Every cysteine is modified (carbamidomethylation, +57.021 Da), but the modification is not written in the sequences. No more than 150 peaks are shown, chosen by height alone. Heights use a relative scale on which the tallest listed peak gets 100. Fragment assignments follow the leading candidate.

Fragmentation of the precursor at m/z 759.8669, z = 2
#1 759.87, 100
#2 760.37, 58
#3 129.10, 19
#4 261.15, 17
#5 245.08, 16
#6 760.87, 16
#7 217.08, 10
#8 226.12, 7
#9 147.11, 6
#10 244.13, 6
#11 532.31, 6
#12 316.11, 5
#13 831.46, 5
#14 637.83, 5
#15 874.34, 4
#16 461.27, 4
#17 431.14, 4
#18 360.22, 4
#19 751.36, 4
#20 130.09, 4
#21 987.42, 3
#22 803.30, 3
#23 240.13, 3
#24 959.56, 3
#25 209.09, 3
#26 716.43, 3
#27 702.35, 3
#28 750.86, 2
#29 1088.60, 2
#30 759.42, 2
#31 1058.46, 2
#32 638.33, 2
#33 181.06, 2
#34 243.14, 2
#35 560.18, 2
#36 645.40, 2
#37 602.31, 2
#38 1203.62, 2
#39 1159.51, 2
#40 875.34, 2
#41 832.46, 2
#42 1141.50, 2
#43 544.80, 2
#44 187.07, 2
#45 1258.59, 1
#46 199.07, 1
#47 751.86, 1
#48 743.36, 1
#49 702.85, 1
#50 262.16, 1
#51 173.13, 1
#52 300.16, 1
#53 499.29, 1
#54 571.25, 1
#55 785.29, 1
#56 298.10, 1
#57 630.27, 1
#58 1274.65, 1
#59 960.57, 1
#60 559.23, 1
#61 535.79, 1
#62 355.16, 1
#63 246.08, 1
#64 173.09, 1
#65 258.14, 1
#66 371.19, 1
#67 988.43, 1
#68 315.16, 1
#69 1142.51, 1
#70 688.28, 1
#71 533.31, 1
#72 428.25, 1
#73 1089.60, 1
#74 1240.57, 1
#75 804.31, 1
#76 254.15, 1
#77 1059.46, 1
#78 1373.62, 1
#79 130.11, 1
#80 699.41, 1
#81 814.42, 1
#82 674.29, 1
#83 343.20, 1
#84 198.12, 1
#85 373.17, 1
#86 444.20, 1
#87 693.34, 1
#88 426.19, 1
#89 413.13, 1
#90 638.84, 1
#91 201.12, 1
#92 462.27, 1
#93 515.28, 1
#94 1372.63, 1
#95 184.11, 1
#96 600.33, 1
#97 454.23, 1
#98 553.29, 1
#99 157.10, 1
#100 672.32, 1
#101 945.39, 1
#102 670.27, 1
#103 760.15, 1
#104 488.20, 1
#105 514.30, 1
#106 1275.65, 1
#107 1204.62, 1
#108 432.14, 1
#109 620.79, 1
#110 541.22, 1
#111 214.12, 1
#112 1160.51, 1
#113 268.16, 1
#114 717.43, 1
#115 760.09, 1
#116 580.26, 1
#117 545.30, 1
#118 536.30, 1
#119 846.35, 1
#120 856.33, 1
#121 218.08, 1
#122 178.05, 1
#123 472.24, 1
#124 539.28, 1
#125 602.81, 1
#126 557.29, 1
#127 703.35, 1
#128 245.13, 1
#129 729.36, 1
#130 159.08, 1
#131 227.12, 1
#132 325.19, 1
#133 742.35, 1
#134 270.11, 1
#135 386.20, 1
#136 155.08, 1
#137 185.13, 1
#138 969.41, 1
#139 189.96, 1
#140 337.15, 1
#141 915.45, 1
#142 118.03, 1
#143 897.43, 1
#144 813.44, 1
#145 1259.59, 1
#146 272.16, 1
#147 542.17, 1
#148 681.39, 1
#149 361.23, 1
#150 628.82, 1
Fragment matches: y1 +K (147.11) | y2 +N (261.15) | y3 +V (360.22) | y4 +T (461.27) | y5 +A (532.31) | y6 +I (645.40) | y7 +A (716.43) | y8 +D (831.46) | y10 +EK (1088.60) | y10^2 (544.80) | y11 +D (1203.62) | y11^2 (602.31) | y12 +A (1274.65) | y12^2 (637.83) | y13^2 +E (702.35) | b2 +DE (245.08) | b3 +A (316.11) | b4 +D (431.14) | b5 +E (560.18) | b6 +K (688.28) | b7 +D (803.30) | b8 +A (874.34) | b9 +I (987.42) | b10 +A (1058.46) | b11 +T (1159.51) | b11^2 (580.26) | b13 +VN (1372.63) | y1-H2O (129.10) | y1-NH3 (130.09) | y2-H2O (243.14) | y2-NH3 (244.13) | y3-NH3 (343.20) | y5-H2O (514.30) | y5-NH3 (515.28) | y7-NH3 (699.41) | y8-H2O (813.44) | y8-NH3 (814.42) | y10-H2O^2 (535.79) | y12-H2O^2 (628.82) | y13-H2O^2 (693.34) | b3-H2O (298.10) | b4-H2O (413.13) | b5-H2O (542.17) | b6-H2O (670.27) | b7-H2O (785.29) | b8-H2O (856.33) | b9-H2O (969.41) | b11-H2O (1141.50) | b11-H2O^2 (571.25) | b12-H2O (1240.57) | b12-H2O^2 (620.79) | a2 (217.08) | a8 (846.35) | precursor-H2O^2 (750.86) | precursor-NH3^2 (751.36) | precursor^2 (759.87) | AT-H2O internal (155.08) | AD-CO internal (159.08) | AT internal (173.09) | TV-CO internal (173.13) | AI internal (185.13) | AD internal (187.07) | TV internal (201.12) | VN internal (214.12) | EK-H2O internal (240.13) | ATV-H2O internal (254.15) | EK internal (258.14) | ATV internal (272.16) | DAI internal (300.16) | KDA internal (315.16) | DEK-H2O internal (355.16) | DAIA internal (371.19) | DEK internal (373.17) | ATVN internal (386.20) | DEKD internal (488.20) | y1-H2O 13C (130.11) | a2 13C (218.08) | y2-NH3 13C (245.13) | b2 13C (246.08) | y2 13C (262.16) | y3 13C (361.23) | b4 13C (432.14) | y4 13C (462.27) | y5 13C (533.31) | y10-H2O^2 13C (536.30) | y10^2 13C (545.30) | y11^2 13C (602.81) | y12^2 13C (638.33) | y12^2 13C2 (638.84) | y13^2 13C (702.85) | y13^2 13C2 (703.35) | y7 13C (717.43) | precursor-NH3^2 13C (751.86) | precursor^2 13C (760.37) | precursor^2 13C2 (760.87) | y8 13C (832.46) | b8 13C (875.34) | b9 13C (988.43) | b10 13C (1059.46) | y10 13C (1089.60) | b11-H2O 13C (1142.51) | b11 13C (1160.51) | y11 13C (1204.62) | y12 13C (1275.65) | b13 13C (1373.62)
Call: DEADEKDAIATVNK - 0.99
PTMs: none
Formula: C62H103N17O27
Error: -1.1 ppm
Intensity explained: 90%
Observed mass: 1517.719 Da
Order not fixed by the main ion series: none

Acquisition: Conditions of this sample: method: data-dependent acquisition. The peptides come from proteins digested with trypsin. For these spectra the fragmentation method was HCD.